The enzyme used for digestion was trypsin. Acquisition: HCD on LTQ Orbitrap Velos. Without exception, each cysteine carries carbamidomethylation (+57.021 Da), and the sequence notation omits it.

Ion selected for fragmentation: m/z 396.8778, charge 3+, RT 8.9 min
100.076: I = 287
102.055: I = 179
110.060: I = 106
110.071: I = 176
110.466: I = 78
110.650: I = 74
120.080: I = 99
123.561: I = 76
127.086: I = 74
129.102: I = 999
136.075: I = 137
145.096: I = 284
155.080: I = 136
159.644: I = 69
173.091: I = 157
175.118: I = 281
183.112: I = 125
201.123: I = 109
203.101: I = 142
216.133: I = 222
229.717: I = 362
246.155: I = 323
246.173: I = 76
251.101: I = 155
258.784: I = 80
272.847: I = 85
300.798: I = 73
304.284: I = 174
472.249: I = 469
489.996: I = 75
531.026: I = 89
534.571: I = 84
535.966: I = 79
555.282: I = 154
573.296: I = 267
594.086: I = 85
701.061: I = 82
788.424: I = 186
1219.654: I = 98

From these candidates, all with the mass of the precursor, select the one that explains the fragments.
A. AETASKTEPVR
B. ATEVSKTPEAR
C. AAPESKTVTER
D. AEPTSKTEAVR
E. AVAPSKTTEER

Answer: B
Ion types: b and y; matched: 1 for A, 6 for B, 1 for C, 1 for D and 1 for E.

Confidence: almost certain, 99%
Labelled peaks:
102.055,imm E
145.096,a2
155.080,b2-H2O
173.091,b2
175.118,y1
246.155,y2
472.249,y4
555.282,y5-H2O
573.296,y5
788.424,y7